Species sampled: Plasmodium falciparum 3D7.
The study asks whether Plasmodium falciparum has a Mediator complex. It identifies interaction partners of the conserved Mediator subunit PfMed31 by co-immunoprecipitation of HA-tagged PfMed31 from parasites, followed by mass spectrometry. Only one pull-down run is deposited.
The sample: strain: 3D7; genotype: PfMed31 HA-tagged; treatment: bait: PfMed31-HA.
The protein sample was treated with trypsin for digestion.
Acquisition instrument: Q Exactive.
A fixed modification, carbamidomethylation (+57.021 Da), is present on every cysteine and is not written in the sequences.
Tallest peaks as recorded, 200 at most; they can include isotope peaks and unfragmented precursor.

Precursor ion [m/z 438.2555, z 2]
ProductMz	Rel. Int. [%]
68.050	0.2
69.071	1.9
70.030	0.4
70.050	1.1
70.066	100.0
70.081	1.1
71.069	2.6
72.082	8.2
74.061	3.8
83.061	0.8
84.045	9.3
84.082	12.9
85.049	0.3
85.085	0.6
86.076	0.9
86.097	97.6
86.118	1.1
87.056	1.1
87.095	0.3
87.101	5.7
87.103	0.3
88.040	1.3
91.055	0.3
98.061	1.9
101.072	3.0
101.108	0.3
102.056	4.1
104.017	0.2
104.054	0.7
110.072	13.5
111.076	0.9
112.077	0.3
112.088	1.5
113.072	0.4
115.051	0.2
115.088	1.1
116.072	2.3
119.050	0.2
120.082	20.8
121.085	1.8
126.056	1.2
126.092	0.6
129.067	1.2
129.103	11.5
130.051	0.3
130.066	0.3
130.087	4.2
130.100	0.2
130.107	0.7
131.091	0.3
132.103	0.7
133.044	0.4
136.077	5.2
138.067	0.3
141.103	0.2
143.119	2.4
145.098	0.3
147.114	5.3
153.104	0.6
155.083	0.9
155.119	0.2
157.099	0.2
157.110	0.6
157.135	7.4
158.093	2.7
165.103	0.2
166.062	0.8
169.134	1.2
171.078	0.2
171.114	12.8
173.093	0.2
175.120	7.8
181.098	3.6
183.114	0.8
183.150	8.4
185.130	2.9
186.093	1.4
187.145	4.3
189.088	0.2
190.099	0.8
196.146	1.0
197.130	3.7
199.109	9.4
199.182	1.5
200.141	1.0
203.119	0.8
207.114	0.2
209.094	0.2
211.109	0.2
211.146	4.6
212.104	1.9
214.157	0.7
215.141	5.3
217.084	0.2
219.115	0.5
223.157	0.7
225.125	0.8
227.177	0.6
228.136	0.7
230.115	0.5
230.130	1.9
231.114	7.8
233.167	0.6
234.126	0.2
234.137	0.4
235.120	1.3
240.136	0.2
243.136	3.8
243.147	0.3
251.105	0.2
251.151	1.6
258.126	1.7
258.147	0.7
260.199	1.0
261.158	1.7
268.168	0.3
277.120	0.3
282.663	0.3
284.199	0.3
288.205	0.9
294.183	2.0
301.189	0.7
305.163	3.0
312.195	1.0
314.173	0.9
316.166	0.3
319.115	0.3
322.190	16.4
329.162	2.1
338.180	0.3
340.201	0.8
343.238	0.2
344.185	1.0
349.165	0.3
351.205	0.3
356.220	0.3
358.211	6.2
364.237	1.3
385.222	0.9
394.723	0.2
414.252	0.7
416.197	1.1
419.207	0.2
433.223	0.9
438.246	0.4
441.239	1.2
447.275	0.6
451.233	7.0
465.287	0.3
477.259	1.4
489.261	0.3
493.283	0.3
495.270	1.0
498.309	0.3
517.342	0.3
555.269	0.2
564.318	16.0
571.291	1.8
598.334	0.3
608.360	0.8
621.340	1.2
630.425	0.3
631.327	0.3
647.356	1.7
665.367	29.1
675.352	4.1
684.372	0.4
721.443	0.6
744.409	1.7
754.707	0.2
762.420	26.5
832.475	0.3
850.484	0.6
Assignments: 175.12 y1 | 322.19 y2 | 451.23 y3 | 564.32 y4 | 282.66 y4²⁺ | 665.37 y5 | 762.42 y6 | 211.15 b2 | 312.20 b3 | 157.11 y1-H2O | 158.09 y1-NH3 | 305.16 y2-NH3 | 433.22 y3-H2O | 647.36 y5-H2O | 744.41 y6-H2O | 294.18 b3-H2O | 183.15 a2 | 284.20 a3 | 171.11 int(PT-CO) | 181.10 int(PT-H2O) | 187.15 int(TL-CO) | 197.13 int(TL-H2O) | 199.11 int(PT) | 215.14 int(TL) | 225.13 int(LE-H2O) | 243.14 int(LE) | 277.12 int(EF) | 344.19 int(TLE) | 441.24 int(PTLE) | 70.07 imm. P | 74.06 imm. T | 84.05 imm. E-H2O | 86.10 imm. L/I | 102.06 imm. E | 112.09 imm. R-NH3 | 120.08 imm. F | 71.07 imm. P M+1 | 85.05 imm. E-H2O M+1 | 121.09 imm. F M+1
Proposed peptides:
1) LPTLEFR, strong
Modified residues: none
Molecular formula: C41H66N10O11
Explained intensity: 70%
Bond coverage: 6 of 6
From protein: Plasmepsin I (PMI, Q7KQM4)
Location: 377-383
Protein's organism: Plasmodium falciparum
Precursor neutral mass: 874.496 Da
Likely also present: QFALEILHPNK (3+, m/z 437.25): 147.11 y1 | 261.16 y2 | 358.21 y3 | 495.27 y4 | 608.36 y5 | 721.44 y6 | 850.48 y7